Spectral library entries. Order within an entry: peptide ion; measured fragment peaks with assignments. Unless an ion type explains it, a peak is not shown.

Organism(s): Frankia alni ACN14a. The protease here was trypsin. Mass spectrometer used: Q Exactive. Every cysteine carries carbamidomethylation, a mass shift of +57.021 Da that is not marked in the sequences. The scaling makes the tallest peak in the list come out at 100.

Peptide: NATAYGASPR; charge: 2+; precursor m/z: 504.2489
70.066	8	immonium P
74.061	29	immonium T
87.056	9	a1
112.087	4	immonium R-17
136.076	18	immonium Y
145.097	13	int. AT-28
155.081	7	int. AT-18
158.092	98	a2
169.061	6	b2-17
173.092	14	int. AT
175.119	9	y1
186.087	66	b2
255.145	21	y2-17
269.124	41	b3-18
272.171	14	y2
287.135	14	b3
292.130	2	int. AYG
325.668	7	y6^2
340.161	20	b4-18
342.176	6	y3-17
358.172	2	b4
359.204	12	y3
402.704	12	y8-18^2
430.241	13	y4
487.262	89	y5
495.245	4	p-18^2
633.299	2	y6-17
650.326	100	y6
721.363	81	y7
804.401	3	y8-18
822.411	70	y8
Confidence in the match: 99%

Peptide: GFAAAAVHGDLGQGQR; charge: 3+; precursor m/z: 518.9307
110.072	49	immonium H
120.081	91	immonium F
175.119	30	y1
177.102	100	a2
205.098	39	b2
214.119	17	int. AAA
276.134	17	b3
285.156	10	int. AAAA
303.178	7	y2
484.239	42	y9^2
533.774	6	y10^2
545.281	6	y5
569.293	7	y11^2
604.814	9	y12^2
640.329	16	y13^2
658.362	14	y6
675.849	21	y14^2
830.412	37	y8
967.472	25	y9
Confidence in the match: 99%